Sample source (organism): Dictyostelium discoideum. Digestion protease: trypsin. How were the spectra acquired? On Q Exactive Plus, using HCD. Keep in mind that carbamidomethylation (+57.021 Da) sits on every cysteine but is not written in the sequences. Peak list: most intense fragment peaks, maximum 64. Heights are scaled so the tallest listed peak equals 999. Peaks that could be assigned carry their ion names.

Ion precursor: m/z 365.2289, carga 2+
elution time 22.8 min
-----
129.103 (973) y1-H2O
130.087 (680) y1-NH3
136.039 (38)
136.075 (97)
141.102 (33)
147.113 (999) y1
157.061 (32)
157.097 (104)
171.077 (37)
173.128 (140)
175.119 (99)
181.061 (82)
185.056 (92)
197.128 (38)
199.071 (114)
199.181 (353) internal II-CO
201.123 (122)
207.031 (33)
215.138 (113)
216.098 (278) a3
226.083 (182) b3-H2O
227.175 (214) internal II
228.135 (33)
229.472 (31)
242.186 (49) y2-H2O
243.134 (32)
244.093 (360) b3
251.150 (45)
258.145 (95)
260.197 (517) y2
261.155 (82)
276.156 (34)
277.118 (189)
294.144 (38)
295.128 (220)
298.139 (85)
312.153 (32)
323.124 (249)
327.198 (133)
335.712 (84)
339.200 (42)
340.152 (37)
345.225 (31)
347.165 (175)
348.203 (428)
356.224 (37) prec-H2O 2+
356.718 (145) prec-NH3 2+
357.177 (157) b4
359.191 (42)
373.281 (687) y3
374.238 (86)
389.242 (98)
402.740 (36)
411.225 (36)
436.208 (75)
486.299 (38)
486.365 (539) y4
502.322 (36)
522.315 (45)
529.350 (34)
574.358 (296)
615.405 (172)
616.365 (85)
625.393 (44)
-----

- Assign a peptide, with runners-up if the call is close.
  AGDIIIK, probability 0.95

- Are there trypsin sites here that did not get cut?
  Zero missed sites.

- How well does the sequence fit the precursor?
  The deviation from the calculated m/z of 365.2289 is 0.0 ppm.

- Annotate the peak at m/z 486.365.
  The peak at m/z 486.365 comes from y4, that is, the last 4 residues (IIIK), charge 1+.